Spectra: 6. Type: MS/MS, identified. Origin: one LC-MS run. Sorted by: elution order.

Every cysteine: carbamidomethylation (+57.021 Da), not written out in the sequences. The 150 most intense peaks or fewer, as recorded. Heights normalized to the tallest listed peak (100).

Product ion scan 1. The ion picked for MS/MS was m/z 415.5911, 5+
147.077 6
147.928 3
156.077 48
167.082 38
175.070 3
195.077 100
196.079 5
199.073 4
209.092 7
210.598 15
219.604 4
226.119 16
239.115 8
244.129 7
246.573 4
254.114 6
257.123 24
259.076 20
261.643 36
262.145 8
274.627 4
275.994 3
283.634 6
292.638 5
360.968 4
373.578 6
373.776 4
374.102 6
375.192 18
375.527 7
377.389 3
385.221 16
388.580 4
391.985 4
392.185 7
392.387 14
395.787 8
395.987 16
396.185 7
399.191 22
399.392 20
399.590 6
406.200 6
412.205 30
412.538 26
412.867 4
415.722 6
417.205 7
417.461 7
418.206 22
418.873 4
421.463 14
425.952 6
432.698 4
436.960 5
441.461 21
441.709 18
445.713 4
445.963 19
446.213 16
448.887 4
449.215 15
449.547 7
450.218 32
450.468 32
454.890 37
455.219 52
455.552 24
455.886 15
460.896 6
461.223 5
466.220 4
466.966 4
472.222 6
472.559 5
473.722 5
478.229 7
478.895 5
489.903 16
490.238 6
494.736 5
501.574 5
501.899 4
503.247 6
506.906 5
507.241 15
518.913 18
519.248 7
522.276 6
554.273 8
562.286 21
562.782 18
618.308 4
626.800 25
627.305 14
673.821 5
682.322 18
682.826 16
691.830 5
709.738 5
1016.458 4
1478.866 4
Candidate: EM[Oxidation]DKSSQETQRSEHKTH
Estimated confidence: 0.99
Bond coverage: 9 of 16
Protein's organism: Homo sapiens
Peaks accounted for: y1 at 156.077; y2-H2O at 239.115; y2 at 257.123; b2-H2O at 259.076; y4++ at 261.643; y4++ iso1 at 262.145; b3-H2O at 374.102; y9+++ at 375.192; y9+++ iso1 at 375.527; y3 at 385.221; y10+++ at 418.206; y11+++ at 460.896; y12+++ at 489.903; y12+++ iso1 at 490.238; y8-NH3++ at 503.247; y13+++ at 518.913; y13+++ iso1 at 519.248; y4 at 522.276; y9++ at 562.286; y10++ at 626.800; y10++ iso1 at 627.305; y11-NH3++ at 682.322; y11-NH3++ iso1 at 682.826

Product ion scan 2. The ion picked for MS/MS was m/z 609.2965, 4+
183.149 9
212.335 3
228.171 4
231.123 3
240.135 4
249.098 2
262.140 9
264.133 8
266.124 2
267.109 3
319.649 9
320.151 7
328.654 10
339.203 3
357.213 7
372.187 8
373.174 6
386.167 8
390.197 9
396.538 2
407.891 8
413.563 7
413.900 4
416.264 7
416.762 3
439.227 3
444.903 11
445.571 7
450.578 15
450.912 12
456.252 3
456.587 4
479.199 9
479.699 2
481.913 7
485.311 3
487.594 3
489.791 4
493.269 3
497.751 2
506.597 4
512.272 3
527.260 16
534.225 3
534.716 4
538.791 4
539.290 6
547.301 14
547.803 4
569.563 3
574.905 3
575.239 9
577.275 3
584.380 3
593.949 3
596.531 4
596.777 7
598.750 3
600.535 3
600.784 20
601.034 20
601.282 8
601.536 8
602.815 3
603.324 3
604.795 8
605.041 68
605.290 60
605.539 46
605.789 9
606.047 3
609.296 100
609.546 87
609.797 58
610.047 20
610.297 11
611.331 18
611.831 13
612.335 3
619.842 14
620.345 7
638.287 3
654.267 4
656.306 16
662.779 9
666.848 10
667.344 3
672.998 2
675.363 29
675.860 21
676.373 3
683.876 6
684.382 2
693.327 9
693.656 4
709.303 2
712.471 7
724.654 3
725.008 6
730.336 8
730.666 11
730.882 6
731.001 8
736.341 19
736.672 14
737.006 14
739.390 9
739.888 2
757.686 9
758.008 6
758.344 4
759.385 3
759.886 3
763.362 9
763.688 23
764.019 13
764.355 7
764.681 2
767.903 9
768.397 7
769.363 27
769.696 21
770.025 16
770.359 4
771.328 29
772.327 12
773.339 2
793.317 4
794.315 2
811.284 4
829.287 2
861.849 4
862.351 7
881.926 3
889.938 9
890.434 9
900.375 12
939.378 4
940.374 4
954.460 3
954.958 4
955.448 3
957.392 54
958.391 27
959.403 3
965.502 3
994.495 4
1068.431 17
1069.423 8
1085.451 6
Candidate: KVEKVKHEDQQQGEDEHQDK
Estimated confidence: 0.99
Bond coverage: 19 of 19
Protein's organism: Homo sapiens
Peaks accounted for: b2 at 228.171; int(HE-H2O) at 249.098; y2 at 262.140; y4++ at 264.133; int(HQ) at 266.124; int(HE) at 267.109; y5-H2O++ at 319.649; y5-H2O++ iso1 at 320.151; y5++ at 328.654; b3-H2O at 339.203; b3 at 357.213; y3-H2O at 372.187; y3-NH3 at 373.174; y6++ at 386.167; y3 at 390.197; b10+++ at 407.891; b7-H2O++ at 416.264; b7-H2O++ iso1 at 416.762; b11+++ at 450.578; b11+++ iso1 at 450.912; y8++ at 479.199; y8++ iso1 at 479.699; b4 at 485.311; b8++ at 489.791; b12+++ at 493.269; b13+++ at 512.272; y4 at 527.260; y9-H2O++ at 534.225; y9-NH3++ at 534.716; b9-NH3++ at 538.791; b9++ at 547.301; b9++ iso1 at 547.803; y14+++ at 574.905; y19++++ at 577.275; b5 at 584.380; y10-NH3++ at 598.750; b10-NH3++ at 602.815; parent-H2O++++ at 604.795; parent-NH3++++ at 605.041; parent-NH3++++ iso1 at 605.290; parent-NH3++++ iso2 at 605.539; parent-NH3++++ iso3 at 605.789; parent++++ at 609.296; parent++++ iso1 at 609.546; parent++++ iso2 at 609.797; parent++++ iso3 at 610.047; b10++ at 611.331; b10++ iso1 at 611.831; b10++ iso2 at 612.335; y5-H2O at 638.287; y5 at 656.306; y11-NH3++ at 662.779; b11-NH3++ at 666.848; b11-NH3++ iso1 at 667.344; b11++ at 675.363; b11++ iso1 at 675.860; y17+++ at 693.327; y17+++ iso1 at 693.656; b6 at 712.471; b18+++ at 725.008; b12-NH3++ at 730.882; y18+++ at 736.341; y18+++ iso1 at 736.672; y18+++ iso2 at 737.006; b12++ at 739.390; b12++ iso1 at 739.888; b13-NH3++ at 759.385; b13-NH3++ iso1 at 759.886; b19+++ at 763.362; b13++ at 767.903; y19+++ at 769.363; y19+++ iso1 at 769.696; y19+++ iso2 at 770.025; y19+++ iso3 at 770.359; y6 at 771.328; y6 iso1 at 772.327; y13++ at 793.317; y14++ at 861.849; y14++ iso1 at 862.351; b15++ at 889.938; b15++ iso1 at 890.434; y7 at 900.375; y8-H2O at 939.378; y8-H2O iso1 at 940.374; b16++ at 954.460; b16++ iso1 at 954.958; y8 at 957.392; y8 iso1 at 958.391; y8 iso2 at 959.403; y9-NH3 at 1068.431; y9 at 1085.451

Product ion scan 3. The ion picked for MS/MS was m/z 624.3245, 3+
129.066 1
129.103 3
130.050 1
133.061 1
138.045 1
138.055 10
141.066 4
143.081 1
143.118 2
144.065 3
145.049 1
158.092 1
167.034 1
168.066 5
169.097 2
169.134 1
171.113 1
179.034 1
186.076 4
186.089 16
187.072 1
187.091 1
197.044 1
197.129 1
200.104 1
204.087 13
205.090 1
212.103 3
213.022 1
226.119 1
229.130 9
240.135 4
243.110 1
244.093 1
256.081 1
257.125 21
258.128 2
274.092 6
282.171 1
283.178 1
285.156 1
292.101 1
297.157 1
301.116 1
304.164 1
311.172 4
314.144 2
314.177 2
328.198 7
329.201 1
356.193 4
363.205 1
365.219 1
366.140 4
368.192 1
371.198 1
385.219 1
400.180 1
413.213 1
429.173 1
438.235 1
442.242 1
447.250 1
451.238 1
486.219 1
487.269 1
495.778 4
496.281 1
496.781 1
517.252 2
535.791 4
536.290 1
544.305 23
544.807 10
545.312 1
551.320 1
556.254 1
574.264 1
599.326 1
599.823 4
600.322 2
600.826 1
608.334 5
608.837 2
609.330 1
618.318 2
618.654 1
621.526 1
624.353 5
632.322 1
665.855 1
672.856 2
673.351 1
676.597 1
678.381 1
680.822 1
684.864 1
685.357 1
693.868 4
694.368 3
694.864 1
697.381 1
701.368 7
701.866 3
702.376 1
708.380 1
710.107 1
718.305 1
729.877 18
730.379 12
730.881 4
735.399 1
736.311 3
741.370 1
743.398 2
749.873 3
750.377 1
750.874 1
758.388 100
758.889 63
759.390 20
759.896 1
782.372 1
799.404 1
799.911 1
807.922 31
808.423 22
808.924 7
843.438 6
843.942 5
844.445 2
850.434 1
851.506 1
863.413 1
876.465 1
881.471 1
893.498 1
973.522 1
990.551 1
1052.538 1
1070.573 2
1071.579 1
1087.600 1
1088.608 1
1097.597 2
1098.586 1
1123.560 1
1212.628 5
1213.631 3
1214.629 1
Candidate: GGAAVGGGEQPPPAPAPRRE
Estimated confidence: 0.99
Bond coverage: 12 of 19
Protein's organism: Homo sapiens
Peaks accounted for: int(GA) at 129.066; y1-H2O at 130.050; int(AA) at 143.081; int(AV-CO) at 143.118; a3 at 158.092; int(PA) at 169.097; int(AV) at 171.113; b3 at 186.089; int(GE) at 187.072; b3 iso1 at 187.091; int(GAA) at 200.104; int(QP) at 226.119; a4 at 229.130; int(APA) at 240.135; int(GGE) at 244.093; b4 at 257.125; b4 iso1 at 258.128; int(AVGG) at 285.156; int(GGGE) at 301.116; y2 at 304.164; a5 at 328.198; a5 iso1 at 329.201; b5 at 356.193; y6++ at 363.205; a6 at 385.219; b6 at 413.213; y8++ at 447.250; y9-NH3++ at 487.269; y9++ at 495.778; y9++ iso1 at 496.281; y9++ iso2 at 496.781; y10-NH3++ at 535.791; y10-NH3++ iso1 at 536.290; y10++ at 544.305; y10++ iso1 at 544.807; y10++ iso2 at 545.312; y11-H2O++ at 599.326; y11-NH3++ at 599.823; y11-NH3++ iso1 at 600.322; y11-NH3++ iso2 at 600.826; y11++ at 608.334; y11++ iso1 at 608.837; parent-H2O+++ at 618.318; parent-H2O+++ iso1 at 618.654; y12++ at 672.856; y13++ at 701.368; y13++ iso1 at 701.866; y6-NH3 at 708.380; y14++ at 729.877; y14++ iso1 at 730.379; y14++ iso2 at 730.881; y15-NH3++ at 749.873; y15-NH3++ iso1 at 750.377; y15-NH3++ iso2 at 750.874; y15++ at 758.388; y15++ iso1 at 758.889; y15++ iso2 at 759.390; y15++ iso3 at 759.896; y16-NH3++ at 799.404; y16-NH3++ iso1 at 799.911; y16++ at 807.922; y16++ iso1 at 808.423; y16++ iso2 at 808.924; y17++ at 843.438; y17++ iso1 at 843.942; y17++ iso2 at 844.445; y8-NH3 at 876.465; y8 at 893.498; y9-NH3 at 973.522; y9 at 990.551; y10-NH3 at 1070.573; y10-NH3 iso1 at 1071.579; y10 at 1087.600; y10 iso1 at 1088.608

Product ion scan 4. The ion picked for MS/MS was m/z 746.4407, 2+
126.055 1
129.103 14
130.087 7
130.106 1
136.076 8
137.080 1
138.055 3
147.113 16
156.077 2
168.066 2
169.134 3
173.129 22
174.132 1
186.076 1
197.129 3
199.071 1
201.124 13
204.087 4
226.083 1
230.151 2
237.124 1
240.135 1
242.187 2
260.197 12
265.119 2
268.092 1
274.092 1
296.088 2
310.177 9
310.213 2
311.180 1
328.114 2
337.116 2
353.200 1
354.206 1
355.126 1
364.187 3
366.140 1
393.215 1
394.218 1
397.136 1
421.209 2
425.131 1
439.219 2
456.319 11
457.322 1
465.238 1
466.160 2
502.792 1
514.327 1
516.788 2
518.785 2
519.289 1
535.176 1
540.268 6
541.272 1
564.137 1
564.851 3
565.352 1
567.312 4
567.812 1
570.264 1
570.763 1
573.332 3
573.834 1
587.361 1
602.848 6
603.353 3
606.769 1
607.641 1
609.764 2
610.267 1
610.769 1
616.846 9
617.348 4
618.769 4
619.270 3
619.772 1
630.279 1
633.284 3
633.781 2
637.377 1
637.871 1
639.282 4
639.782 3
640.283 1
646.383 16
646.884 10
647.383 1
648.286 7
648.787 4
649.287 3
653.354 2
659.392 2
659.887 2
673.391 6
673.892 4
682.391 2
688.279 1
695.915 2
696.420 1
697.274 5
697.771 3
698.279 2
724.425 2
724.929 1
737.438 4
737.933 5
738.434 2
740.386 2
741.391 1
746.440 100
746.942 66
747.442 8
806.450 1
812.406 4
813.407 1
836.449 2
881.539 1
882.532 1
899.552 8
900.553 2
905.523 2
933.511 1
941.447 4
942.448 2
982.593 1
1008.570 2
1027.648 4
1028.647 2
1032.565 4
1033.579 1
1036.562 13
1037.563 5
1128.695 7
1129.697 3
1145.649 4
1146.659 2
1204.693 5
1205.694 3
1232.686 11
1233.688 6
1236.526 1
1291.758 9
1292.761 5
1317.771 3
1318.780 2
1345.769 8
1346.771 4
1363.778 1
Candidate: TVYTKGRVMPVLK
Estimated confidence: 0.99
Bond coverage: 11 of 12
Protein's organism: Homo sapiens
Peaks accounted for: y1-H2O at 129.103; y1-NH3 at 130.087; y1-H2O iso1 at 130.106; Y immonium at 136.076; Y immonium iso1 at 137.080; y1 at 147.113; int(PV-CO) at 169.134; a2 at 173.129; a2 iso1 at 174.132; int(PV) at 197.129; b2 at 201.124; int(TK) at 230.151; int(YT-CO) at 237.124; y2-H2O at 242.187; y2 at 260.197; int(YT) at 265.119; int(PVL) at 310.213; b3 at 364.187; int(YTK) at 393.215; y4 at 456.319; y4 iso1 at 457.322; b4 at 465.238; y9++ at 514.327; b9++ at 518.785; b9++ iso1 at 519.289; y10++ at 564.851; y10++ iso1 at 565.352; b10++ at 567.312; b10++ iso1 at 567.812; y5 at 587.361; b11++ at 616.846; b11++ iso1 at 617.348; y11-H2O++ at 637.377; y11-NH3++ at 637.871; y11++ at 646.383; y11++ iso1 at 646.884; y11++ iso2 at 647.383; b12++ at 673.391; b12++ iso1 at 673.892; y12++ at 695.915; y12++ iso1 at 696.420; parent-H2O++ at 737.438; parent-NH3++ at 737.933; parent-NH3++ iso1 at 738.434; parent++ at 746.440; parent++ iso1 at 746.942; parent++ iso2 at 747.442; b7 at 806.450; y8 at 899.552; y8 iso1 at 900.553; b8 at 905.523; a9 at 1008.570; y9 at 1027.648; y9 iso1 at 1028.647; b9 at 1036.562; b9 iso1 at 1037.563; y10 at 1128.695; y10 iso1 at 1129.697; a11 at 1204.693; a11 iso1 at 1205.694; b11 at 1232.686; b11 iso1 at 1233.688; y11 at 1291.758; y11 iso1 at 1292.761; a12 at 1317.771; a12 iso1 at 1318.780; b12 at 1345.769; b12 iso1 at 1346.771

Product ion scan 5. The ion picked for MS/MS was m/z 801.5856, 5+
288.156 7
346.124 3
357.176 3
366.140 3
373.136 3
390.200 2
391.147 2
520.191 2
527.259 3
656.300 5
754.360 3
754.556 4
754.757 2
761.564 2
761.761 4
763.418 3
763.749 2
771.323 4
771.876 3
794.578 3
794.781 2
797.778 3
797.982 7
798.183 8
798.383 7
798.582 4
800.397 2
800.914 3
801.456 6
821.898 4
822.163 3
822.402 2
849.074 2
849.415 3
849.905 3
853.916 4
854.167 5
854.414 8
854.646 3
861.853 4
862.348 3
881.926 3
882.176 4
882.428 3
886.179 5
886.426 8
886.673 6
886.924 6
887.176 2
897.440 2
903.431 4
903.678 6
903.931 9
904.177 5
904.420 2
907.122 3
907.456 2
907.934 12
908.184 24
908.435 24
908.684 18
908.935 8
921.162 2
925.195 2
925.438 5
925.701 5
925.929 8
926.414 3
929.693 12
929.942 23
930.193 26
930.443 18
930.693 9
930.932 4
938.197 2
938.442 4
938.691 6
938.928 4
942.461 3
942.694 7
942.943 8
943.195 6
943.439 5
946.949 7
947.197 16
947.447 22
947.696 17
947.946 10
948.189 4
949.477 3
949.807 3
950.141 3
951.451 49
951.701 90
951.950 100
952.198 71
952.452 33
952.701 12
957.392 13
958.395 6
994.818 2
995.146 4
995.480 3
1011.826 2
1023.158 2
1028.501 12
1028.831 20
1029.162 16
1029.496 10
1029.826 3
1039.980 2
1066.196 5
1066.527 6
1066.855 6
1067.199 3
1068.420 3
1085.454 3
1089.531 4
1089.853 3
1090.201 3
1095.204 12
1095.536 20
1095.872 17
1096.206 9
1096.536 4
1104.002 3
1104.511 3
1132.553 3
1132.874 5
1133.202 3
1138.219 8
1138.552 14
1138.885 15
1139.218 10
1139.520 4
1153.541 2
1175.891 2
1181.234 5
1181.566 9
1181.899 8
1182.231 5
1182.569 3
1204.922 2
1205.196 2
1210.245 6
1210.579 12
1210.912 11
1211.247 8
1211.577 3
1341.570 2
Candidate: SLSSSEESITEYKQKVEKVKHEDQQQGEDEHQDK at M+1
Estimated confidence: 0.90
Bond coverage: 19 of 33
Protein's organism: Homo sapiens
Peaks accounted for: b3 at 288.156; b4-H2O at 357.176; y3 at 390.200; y4 at 527.259; y5 at 656.300; y6 at 771.323; parent-H2O^5 at 797.778; parent-NH3^5 at 797.982; parent-NH3^5 iso1 at 798.183; parent-NH3^5 iso2 at 798.383; parent-NH3^5 iso3 at 798.582; y14++ at 861.853; y14++ iso1 at 862.348; y22+++ at 897.440; y8 at 957.392; y8 iso1 at 958.395; y24+++ at 994.818; y24+++ iso1 at 995.146; y24+++ iso2 at 995.480; y25+++ at 1028.501; y25+++ iso1 at 1028.831; y25+++ iso2 at 1029.162; y25+++ iso3 at 1029.496; y26+++ at 1066.196; y26+++ iso1 at 1066.527; y26+++ iso2 at 1066.855; y26+++ iso3 at 1067.199; y9-NH3 at 1068.420; y9 at 1085.454; y27+++ at 1095.204; y27+++ iso1 at 1095.536; y27+++ iso2 at 1095.872; y27+++ iso3 at 1096.206; y18++ at 1104.002; y18++ iso1 at 1104.511; y28+++ at 1138.219; y28+++ iso1 at 1138.552; y28+++ iso2 at 1138.885; y28+++ iso3 at 1139.218; y19++ at 1153.541; y29+++ at 1181.234; y29+++ iso1 at 1181.566; y29+++ iso2 at 1181.899; y29+++ iso3 at 1182.231; y30+++ at 1210.245; y30+++ iso1 at 1210.579; y30+++ iso2 at 1210.912; y30+++ iso3 at 1211.247; y11 at 1341.570

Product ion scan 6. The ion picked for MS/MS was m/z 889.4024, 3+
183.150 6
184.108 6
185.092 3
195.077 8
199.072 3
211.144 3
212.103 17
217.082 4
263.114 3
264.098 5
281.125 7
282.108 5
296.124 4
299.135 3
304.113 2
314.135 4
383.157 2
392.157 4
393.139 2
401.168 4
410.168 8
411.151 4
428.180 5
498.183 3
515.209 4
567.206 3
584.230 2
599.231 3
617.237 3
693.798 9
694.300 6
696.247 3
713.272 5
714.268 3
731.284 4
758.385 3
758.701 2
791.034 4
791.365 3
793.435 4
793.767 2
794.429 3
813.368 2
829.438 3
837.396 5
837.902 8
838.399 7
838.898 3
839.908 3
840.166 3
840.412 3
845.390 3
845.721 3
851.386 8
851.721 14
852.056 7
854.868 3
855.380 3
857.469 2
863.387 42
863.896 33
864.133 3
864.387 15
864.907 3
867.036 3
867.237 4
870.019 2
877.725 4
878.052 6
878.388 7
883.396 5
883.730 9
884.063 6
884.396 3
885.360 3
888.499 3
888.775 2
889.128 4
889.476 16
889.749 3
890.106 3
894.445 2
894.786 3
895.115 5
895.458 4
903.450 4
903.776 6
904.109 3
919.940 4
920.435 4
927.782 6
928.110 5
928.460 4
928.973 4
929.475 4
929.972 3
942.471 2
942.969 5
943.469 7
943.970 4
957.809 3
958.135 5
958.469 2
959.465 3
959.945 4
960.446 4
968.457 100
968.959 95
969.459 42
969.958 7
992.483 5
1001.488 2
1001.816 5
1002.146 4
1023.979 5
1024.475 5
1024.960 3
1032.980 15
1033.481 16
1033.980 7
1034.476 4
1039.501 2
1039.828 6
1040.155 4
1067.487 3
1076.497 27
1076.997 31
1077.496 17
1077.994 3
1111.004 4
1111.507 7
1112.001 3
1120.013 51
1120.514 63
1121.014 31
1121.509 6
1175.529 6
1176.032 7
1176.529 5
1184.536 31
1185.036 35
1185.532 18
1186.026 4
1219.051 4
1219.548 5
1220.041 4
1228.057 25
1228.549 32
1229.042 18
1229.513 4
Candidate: NPSESSEPIPLESREEYMNGMNR
Estimated confidence: 0.90
Bond coverage: 11 of 22
Protein's organism: Homo sapiens
Peaks accounted for: int(PI-CO) at 183.150; a2 at 184.108; int(PS) at 185.092; b2-NH3 at 195.077; int(SE-H2O) at 199.072; int(PI) at 211.144; b2 at 212.103; int(SE) at 217.082; b3-H2O at 281.125; b3-NH3 at 282.108; int(PSE-H2O) at 296.124; b3 at 299.135; int(SES) at 304.113; int(PSE) at 314.135; int(PSES) at 401.168; b4-H2O at 410.168; b4-NH3 at 411.151; b4 at 428.180; b5-NH3 at 498.183; b5 at 515.209; b6-H2O at 584.230; y11++ at 693.798; y11++ iso1 at 694.300; b7-H2O at 713.272; b7 at 731.284; y22+++ at 851.386; y22+++ iso1 at 851.721; y22+++ iso2 at 852.056; y14-NH3++ at 854.868; y14++ at 863.387; y14++ iso1 at 863.896; parent-H2O+++ at 883.396; parent-H2O+++ iso1 at 883.730; parent-H2O+++ iso2 at 884.063; parent-H2O+++ iso3 at 884.396; y7 at 885.360; y15++ at 919.940; y15++ iso1 at 920.435; y16-H2O++ at 959.465; y16-NH3++ at 959.945; y16-NH3++ iso1 at 960.446; y16++ at 968.457; y16++ iso1 at 968.959; y16++ iso2 at 969.459; y16++ iso3 at 969.958; y17-H2O++ at 1023.979; y17-H2O++ iso1 at 1024.475; y17++ at 1032.980; y17++ iso1 at 1033.481; y17++ iso2 at 1033.980; y17++ iso3 at 1034.476; y18-H2O++ at 1067.487; y18++ at 1076.497; y18++ iso1 at 1076.997; y18++ iso2 at 1077.496; y18++ iso3 at 1077.994; y19-H2O++ at 1111.004; y19-NH3++ at 1111.507; y19-NH3++ iso1 at 1112.001; y19++ at 1120.013; y19++ iso1 at 1120.514; y19++ iso2 at 1121.014; y19++ iso3 at 1121.509; y20-H2O++ at 1175.529; y20-H2O++ iso1 at 1176.032; y20-H2O++ iso2 at 1176.529; y20++ at 1184.536; y20++ iso1 at 1185.036; y20++ iso2 at 1185.532; y20++ iso3 at 1186.026; y21-H2O++ at 1219.051; y21-H2O++ iso1 at 1219.548; y21-H2O++ iso2 at 1220.041; y21++ at 1228.057; y21++ iso1 at 1228.549; y21++ iso2 at 1229.042

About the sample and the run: Biological source: Homo sapiens. Sample details: material: breast milk. Peptide fragmentation: HCD.